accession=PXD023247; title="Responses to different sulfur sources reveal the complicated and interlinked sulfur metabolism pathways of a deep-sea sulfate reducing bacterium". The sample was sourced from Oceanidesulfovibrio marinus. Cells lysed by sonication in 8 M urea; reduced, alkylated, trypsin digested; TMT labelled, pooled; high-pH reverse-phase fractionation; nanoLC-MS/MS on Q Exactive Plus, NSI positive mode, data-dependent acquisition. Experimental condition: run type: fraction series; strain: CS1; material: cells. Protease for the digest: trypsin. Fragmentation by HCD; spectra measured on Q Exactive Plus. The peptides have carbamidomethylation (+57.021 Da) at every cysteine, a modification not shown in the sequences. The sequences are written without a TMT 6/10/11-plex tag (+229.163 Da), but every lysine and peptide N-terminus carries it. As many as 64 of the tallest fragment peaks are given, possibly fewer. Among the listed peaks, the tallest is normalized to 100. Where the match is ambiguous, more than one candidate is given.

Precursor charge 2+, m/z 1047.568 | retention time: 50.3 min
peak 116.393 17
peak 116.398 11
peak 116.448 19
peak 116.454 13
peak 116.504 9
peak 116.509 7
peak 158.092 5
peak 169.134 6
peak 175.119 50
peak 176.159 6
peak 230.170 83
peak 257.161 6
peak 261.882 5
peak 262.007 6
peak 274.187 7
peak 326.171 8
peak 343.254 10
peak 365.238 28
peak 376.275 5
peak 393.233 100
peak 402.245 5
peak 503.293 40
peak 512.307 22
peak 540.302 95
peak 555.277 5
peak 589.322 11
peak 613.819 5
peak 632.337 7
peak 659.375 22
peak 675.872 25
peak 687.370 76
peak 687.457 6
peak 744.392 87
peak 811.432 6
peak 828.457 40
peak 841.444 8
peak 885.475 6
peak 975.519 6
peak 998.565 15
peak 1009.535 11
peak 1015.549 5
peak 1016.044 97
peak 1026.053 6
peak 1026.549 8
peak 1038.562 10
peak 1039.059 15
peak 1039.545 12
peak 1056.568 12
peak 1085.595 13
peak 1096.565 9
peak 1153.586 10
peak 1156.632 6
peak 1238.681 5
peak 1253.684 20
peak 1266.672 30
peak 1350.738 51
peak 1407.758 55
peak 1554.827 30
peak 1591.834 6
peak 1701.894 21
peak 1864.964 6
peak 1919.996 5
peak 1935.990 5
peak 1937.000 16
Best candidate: YFFGPPASGLPVETQVR
Confidence: very high
PTMs: only the fixed ones; Theoretical neutral mass: 2093.1149 Da; Matched intensity: 77%; Bonds covered: 15 of 16; Neutral mass: 2093.121 Da; Residues whose order the peaks leave open: P11-V12
Peak labels: 158.092: y1-NH3; 175.119: y1; 230.170: intact tag; 257.161: y2-NH3; 274.187: y2; 326.171: internal-PVE; 365.238: a1; 393.233: b1; 402.245: y3; 503.293: y4; 512.307: a2; 540.302: b2; 555.277: internal-PVETQ; 632.337: y5; 659.375: a3; 675.872: y13++; 687.370: b3; 744.392: b4; 811.432: y7-NH3; 828.457: y7; 841.444: b5; 998.565: y9; 1009.535: b7; 1038.562: precursor-H2O++; 1039.059: precursor-NH3++; 1085.595: y10; 1096.565: b8; 1153.586: b9; 1156.632: y11; 1238.681: a10; 1253.684: y12; 1266.672: b10; 1350.738: y13; 1407.758: y14; 1554.827: y15; 1591.834: b13; 1701.894: y16; 1919.996: b16